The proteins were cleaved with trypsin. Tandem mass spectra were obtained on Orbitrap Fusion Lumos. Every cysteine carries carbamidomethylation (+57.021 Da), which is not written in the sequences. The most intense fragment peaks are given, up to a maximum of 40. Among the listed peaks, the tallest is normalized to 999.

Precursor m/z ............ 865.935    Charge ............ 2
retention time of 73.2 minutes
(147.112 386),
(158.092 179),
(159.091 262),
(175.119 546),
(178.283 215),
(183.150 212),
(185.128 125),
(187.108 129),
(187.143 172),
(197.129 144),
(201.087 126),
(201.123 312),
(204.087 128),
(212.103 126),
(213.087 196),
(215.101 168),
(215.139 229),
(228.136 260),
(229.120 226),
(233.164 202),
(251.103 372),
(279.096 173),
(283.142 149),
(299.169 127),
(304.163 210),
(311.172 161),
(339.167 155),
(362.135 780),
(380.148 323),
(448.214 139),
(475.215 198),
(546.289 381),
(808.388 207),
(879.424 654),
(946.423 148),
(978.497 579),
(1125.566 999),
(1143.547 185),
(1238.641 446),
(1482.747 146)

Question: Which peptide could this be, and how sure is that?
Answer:
  DYTLLFVAFDLEER | almost certain

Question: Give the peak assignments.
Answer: 1125.566 = y9; 362.135 = b3-H2O; 879.424 = y7; 978.497 = y8; 175.119 = y1; 1238.641 = y10; 546.289 = y4; 251.103 = a2; 380.148 = b3; 201.123 = int DL-CO; 215.139 = int TL; 229.120 = int DL; 304.163 = y2; 808.388 = y6; 475.215 = b4-H2O; 158.092 = y1-NH3; 279.096 = b2; 187.143 = int TL-CO; 197.129 = int TL-H2O

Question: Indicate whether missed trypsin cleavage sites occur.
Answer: Missed sites: 0.

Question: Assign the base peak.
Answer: At m/z 1125.566: y9, corresponding to the last 9 residues (FVAFDLEER), charge 1+.

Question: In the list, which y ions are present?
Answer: y1, y2, y4, y6, y7, y8, y9 and y10.

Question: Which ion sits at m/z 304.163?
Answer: The peak at m/z 304.163 is assigned to y2, which represents the last 2 residues (ER), charge 1+.